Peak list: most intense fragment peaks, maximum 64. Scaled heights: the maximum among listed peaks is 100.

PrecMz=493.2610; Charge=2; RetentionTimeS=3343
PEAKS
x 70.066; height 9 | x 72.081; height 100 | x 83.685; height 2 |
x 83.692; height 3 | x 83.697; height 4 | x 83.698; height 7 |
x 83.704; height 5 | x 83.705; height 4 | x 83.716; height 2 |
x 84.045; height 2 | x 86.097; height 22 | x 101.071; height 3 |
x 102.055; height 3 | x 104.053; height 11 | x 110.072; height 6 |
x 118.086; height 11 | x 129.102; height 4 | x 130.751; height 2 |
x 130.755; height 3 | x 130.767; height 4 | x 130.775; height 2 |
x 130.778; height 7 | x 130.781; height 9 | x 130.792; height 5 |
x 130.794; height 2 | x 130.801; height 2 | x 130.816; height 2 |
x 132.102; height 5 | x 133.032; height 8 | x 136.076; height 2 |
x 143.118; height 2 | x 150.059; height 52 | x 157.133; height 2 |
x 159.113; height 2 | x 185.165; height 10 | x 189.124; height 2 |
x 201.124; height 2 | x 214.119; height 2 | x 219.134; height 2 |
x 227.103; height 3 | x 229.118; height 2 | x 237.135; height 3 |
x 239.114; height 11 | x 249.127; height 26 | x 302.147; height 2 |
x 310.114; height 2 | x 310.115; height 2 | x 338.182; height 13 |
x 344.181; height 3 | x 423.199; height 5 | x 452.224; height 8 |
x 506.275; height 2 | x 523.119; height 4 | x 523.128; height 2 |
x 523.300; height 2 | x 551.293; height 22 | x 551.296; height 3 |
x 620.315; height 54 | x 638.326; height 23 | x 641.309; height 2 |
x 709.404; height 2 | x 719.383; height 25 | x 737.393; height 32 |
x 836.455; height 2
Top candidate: THVNALTVM (near certain, 99%)
Modifications: none | Molecular formula: C42H72N12O13S | Theoretical neutral mass: 984.5063 Da | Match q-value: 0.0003 | Taxon: Homo sapiens
Peak assignments:
  72.081 imm. V
  86.097 imm. L/I
  104.053 imm. M
  110.072 imm. H
  150.059 y1
  201.124 internal-TV
  214.119 internal-VN
  237.135 internal-HV
  239.114 b2
  249.127 y2
  338.182 b3
  452.224 b4
  719.383 b7-18
  737.393 b7
  836.455 b8

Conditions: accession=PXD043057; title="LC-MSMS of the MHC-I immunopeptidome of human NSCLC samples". Taxon: Homo sapiens. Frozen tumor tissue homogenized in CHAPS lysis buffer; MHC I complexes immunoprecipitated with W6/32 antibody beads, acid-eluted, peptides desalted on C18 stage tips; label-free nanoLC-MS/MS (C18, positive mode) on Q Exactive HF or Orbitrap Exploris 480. Was there a digestion step? No, the peptides were measured without protease treatment.